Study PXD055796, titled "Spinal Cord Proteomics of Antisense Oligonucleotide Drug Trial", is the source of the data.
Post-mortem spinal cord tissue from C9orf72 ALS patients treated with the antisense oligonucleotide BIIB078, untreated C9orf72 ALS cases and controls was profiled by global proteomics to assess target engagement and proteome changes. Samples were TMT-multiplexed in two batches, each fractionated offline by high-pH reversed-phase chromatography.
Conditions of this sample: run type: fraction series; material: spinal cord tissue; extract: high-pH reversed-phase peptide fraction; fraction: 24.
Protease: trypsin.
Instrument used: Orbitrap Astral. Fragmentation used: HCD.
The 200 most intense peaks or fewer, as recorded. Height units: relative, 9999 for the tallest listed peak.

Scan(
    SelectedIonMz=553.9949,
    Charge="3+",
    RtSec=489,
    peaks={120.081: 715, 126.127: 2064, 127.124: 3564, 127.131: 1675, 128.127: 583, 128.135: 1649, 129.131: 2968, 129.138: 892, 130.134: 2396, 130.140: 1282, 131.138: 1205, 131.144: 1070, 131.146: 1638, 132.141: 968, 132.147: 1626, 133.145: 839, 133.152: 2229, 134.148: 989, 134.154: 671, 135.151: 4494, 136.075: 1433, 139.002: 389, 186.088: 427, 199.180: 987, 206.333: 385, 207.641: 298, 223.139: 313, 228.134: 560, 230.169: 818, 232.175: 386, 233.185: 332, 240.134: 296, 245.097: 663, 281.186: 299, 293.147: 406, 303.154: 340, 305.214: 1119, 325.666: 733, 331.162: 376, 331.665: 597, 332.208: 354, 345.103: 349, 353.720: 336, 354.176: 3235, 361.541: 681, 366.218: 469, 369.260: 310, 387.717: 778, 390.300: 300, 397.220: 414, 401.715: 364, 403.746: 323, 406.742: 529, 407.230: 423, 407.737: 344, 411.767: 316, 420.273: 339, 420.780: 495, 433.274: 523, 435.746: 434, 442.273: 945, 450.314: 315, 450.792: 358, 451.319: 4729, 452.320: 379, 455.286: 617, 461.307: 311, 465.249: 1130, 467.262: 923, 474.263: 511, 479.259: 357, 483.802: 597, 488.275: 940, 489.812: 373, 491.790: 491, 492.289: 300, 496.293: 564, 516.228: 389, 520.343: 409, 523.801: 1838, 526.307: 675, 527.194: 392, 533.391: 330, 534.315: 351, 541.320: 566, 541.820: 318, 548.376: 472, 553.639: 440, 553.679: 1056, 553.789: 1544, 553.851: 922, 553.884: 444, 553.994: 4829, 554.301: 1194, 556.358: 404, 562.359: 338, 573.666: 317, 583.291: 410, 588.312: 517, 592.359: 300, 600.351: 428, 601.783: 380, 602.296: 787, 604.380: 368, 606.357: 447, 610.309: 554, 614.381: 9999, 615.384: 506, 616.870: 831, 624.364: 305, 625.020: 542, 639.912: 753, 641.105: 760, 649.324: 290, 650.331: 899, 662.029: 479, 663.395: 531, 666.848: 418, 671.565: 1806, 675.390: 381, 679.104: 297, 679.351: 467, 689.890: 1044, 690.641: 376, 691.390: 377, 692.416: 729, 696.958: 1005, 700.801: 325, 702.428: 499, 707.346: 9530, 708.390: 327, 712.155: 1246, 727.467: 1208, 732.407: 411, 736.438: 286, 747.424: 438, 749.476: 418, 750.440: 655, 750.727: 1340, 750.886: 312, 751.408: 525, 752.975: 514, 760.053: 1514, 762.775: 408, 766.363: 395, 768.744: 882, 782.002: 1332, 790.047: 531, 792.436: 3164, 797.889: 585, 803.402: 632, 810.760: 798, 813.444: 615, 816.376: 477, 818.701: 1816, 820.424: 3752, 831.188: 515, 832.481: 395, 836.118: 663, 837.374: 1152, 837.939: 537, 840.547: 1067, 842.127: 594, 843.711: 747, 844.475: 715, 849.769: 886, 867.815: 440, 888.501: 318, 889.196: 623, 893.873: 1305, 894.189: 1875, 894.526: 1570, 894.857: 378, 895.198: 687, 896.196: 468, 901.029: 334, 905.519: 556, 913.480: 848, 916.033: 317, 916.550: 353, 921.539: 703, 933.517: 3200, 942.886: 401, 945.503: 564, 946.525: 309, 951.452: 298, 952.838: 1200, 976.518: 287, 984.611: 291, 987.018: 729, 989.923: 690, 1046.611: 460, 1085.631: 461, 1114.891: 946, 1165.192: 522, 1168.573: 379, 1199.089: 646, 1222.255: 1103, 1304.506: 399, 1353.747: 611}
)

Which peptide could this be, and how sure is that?
(+304.21)-C(+57.02)ANGLLIYK(+304.21)
Conf.: confident, 99%

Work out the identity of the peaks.
y2 (614.381), b4 (707.346), prec+++ (553.994), y1 (451.319), reporter ion (135.151), b5 (820.424), reporter ion (127.124), b6 (933.517), a5 (792.436), reporter ion (129.131), reporter ion (130.134), reporter ion (133.152), reporter ion (126.127), reporter ion (127.131), reporter ion (128.135), reporter ion (131.146), reporter ion (132.147), immonium Y (136.075), reporter ion (130.140), y3 (727.467), reporter ion (131.138), b1 (465.249), intact tag (305.214), reporter ion (131.144), y4 (840.547), reporter ion (134.148), reporter ion (132.141), b3 (650.331), reporter ion (129.138), reporter ion (133.145), reporter ion (134.154), b5-NH3 (803.402), reporter ion (128.127), a6 (905.519), y2 isotope (615.384), y4++ (420.780), a4 (679.351), b7 (1046.611), y1 isotope (452.320)

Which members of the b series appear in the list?
b1, b3, b4, b5, b6 and b7.

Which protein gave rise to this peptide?
Band 4.1-like protein 2 (EPB41L2, O43491), residues 424 to 432.